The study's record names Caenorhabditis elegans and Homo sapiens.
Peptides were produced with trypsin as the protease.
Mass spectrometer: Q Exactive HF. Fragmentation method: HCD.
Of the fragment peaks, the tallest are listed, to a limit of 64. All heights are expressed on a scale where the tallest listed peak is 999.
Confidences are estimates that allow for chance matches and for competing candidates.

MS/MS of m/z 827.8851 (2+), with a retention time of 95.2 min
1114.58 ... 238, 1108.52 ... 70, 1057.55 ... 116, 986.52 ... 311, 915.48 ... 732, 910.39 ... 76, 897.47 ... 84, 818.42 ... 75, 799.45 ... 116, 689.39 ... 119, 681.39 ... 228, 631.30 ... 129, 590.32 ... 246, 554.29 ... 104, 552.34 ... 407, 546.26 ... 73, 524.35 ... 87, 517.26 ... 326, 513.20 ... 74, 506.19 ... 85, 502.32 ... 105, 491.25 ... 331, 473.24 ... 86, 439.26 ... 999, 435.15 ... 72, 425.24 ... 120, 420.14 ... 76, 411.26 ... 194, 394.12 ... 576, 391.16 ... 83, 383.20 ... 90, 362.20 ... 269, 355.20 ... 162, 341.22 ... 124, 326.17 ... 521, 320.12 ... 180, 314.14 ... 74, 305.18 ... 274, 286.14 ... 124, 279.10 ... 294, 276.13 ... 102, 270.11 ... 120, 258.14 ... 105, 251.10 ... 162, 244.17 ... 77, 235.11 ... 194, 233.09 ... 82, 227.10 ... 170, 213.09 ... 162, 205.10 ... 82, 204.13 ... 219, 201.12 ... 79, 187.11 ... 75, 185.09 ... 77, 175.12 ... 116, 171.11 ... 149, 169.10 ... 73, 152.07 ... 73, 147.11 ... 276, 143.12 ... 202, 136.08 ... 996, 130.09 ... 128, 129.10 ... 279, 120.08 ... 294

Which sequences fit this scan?
#1 YDDFGAAPEVVEGTGK, high

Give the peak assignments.
147.11 [y1+] | 204.13 [y2+] | 305.18 [y3+] | 362.20 [y4+] | 491.25 [y5+] | 590.32 [y6+] | 689.39 [y7+] | 818.42 [y8+] | 915.48 [y9+] | 986.52 [y10+] | 1057.55 [y11+] | 1114.58 [y12+] | 279.10 [b2+] | 394.12 [b3+] | 129.10 [y1-H2O+] | 130.09 [y1-NH3+] | 187.11 [y2-NH3+] | 473.24 [y5-H2O+] | 897.47 [y9-H2O+] | 251.10 [a2+] | 169.10 [internal AP] | 205.10 [internal FG] | 227.10 [internal PE] | 286.14 [internal VEG] | 320.12 [internal DFG] | 326.17 [internal PEV] | 425.24 [internal PEVV] | 120.08 [imm(F)] | 136.08 [imm(Y)]